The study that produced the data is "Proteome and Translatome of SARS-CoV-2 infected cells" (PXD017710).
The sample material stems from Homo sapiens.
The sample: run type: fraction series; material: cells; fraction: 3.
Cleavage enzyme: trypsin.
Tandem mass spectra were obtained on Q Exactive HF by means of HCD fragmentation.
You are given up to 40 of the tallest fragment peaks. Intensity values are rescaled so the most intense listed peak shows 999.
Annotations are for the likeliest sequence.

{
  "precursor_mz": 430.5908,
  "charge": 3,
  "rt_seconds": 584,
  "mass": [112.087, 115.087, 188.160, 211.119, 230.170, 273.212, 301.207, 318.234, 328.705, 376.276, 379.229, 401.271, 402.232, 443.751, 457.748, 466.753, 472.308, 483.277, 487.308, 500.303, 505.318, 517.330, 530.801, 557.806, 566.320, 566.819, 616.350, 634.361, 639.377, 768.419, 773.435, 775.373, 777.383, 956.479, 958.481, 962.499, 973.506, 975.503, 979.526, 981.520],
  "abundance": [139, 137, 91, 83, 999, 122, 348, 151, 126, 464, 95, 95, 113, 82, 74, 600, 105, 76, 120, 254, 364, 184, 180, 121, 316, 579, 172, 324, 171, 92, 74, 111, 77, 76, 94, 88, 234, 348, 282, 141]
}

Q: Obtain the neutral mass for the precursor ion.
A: 1288.751 Da, calculated as (m/z − 1.00728) × 3.

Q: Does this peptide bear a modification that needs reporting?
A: Yep: a TMT 6/10/11-plex tag on the N-terminus and a TMT 6/10/11-plex tag on K7.

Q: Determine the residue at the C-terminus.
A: That is lysine (K).

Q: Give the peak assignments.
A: y1 +K[TMT6plex] at 376.276, y2 +E at 505.318, y3 +E at 634.361, b1 +[TMT6plex]-A at 301.207, b3 +QA at 500.303, b4^2 +R at 328.705, b6^2 +EE at 457.748, y2-H2O at 487.308, y3-H2O at 616.350, y4-NH3 at 773.435, b3-NH3 at 483.277, b4-NH3 at 639.377, b5-NH3 at 768.419, a1 at 273.212, a2 at 401.271, a3 at 472.308, Imm-R-NH3 at 112.087, tag ion at 230.170

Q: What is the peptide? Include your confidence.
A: [TMT6plex]-AQAREEK[TMT6plex] (0.99)

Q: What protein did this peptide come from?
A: Moesin (MSN, P26038), residues 307 to 313 (not unique: other genes encoding it, 3).

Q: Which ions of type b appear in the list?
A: b1, b3, b4 and b6.